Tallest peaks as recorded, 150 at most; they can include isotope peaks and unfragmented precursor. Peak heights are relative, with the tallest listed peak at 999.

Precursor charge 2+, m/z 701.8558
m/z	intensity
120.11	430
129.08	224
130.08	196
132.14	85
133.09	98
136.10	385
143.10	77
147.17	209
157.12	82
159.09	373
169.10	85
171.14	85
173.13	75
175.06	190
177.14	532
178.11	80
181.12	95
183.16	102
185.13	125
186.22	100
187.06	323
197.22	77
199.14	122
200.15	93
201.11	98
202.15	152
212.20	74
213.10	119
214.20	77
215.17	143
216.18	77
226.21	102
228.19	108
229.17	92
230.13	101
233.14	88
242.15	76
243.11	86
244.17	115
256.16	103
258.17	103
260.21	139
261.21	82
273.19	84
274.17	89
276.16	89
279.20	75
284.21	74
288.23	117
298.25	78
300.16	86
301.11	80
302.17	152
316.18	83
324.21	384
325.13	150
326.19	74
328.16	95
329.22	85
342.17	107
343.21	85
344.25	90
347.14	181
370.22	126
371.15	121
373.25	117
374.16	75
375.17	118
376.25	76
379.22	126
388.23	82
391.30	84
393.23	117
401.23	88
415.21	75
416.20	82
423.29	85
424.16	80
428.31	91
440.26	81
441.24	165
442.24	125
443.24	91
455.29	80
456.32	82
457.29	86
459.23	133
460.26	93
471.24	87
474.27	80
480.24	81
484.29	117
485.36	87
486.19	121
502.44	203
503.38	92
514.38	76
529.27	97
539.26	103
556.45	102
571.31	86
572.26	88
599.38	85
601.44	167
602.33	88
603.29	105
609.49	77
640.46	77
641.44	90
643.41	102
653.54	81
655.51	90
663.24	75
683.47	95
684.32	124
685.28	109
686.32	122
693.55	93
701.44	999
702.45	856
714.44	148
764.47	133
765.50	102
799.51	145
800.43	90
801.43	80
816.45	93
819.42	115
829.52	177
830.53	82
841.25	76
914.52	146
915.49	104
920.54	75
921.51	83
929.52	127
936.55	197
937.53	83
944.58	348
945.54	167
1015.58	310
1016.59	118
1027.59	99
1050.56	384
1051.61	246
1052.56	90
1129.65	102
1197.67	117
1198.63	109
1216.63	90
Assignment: DASNADDLVELLK - secure
PTMs: none
Elemental formula: C59H99N15O24
Calculated mass: 1401.6987 Da
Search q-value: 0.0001
Organism: Exaiptasia diaphana
Assignments: y1+ at 147.17, y2+ at 260.21, y3+ at 373.25, y4+ at 502.44, y5+ at 601.44, y6+ at 714.44, y7+ at 829.52, y8+ at 944.58, y9+ at 1015.58, y10+ at 1129.65, y11+ at 1216.63, b2+ at 187.06, b3+ at 274.17, b4+ at 388.23, b5+ at 459.23, y1-H2O+ at 129.08, b2-H2O+ at 169.10, b3-H2O+ at 256.16, b4-H2O+ at 370.22, b5-H2O+ at 441.24, a2+ at 159.09, y4+ M+1 at 503.38, y5+ M+1 at 602.33, y7+ M+1 at 830.53, y8+ M+1 at 945.54, y9+ M+1 at 1016.59

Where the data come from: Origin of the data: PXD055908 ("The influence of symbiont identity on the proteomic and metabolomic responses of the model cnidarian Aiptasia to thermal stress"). Material from Exaiptasia diaphana was analysed. Sample conditions: material: host tissue fraction (symbionts removed). Protein cleavage by trypsin. Which instrument and fragmentation? Orbitrap Fusion Lumos and HCD. Fragment tolerance: 0.5 m/z.